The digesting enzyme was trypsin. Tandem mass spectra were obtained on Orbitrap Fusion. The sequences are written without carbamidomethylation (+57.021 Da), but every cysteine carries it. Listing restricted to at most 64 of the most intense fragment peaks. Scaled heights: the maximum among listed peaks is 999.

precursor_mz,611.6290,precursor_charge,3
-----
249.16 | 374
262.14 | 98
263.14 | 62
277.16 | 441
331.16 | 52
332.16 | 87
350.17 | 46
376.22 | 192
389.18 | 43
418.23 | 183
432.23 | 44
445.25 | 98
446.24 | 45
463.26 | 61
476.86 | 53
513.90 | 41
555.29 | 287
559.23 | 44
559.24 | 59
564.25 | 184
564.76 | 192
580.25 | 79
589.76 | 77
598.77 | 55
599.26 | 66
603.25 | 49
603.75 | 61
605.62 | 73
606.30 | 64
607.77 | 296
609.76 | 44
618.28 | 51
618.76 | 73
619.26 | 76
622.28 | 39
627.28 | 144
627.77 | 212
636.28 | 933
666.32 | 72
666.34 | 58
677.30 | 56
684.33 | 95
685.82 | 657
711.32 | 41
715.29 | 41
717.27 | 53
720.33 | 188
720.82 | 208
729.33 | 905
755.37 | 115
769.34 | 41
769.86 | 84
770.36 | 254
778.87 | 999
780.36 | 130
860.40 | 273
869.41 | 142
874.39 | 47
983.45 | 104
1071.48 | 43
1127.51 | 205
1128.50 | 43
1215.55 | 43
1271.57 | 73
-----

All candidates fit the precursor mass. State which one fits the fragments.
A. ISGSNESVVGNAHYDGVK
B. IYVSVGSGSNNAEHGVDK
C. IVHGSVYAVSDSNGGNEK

IYVSVGSGSNNAEHGVDK, labeled B. b and y ions matched to peaks: 2 for A, 19 for B and 2 for C.

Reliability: 0.99
Fragment matches: y_2 (262.14); y_4 (418.23); y_5 (555.29); y_6 (684.33); y_7 (755.37); y_8 (869.41); y_9 (983.45); y_11 (1127.51); y_11++ (564.25); y_12++ (607.77); y_13 (1271.57); y_13++ (636.28); y_14++ (685.82); y_15++ (729.33); y_16++ (778.87); y_17++ (860.40); b_2 (277.16); b_3 (376.22); b_4 (463.26); y_6-H2O (666.32); y_12-H2O++ (598.77); y_12-NH3++ (599.26); y_13-H2O++ (627.28); y_13-NH3++ (627.77); y_14-NH3++ (677.30); y_15-H2O++ (720.33); y_15-NH3++ (720.82); y_16-H2O++ (769.86); y_16-NH3++ (770.36); b_4-H2O (445.25); a_2 (249.16); precursor-H2O+++ (605.62); int. YV (263.14); int. SVGS (331.16); int. YVS-H2O (332.16); int. YVS (350.17); y_11++ M+1 (564.76)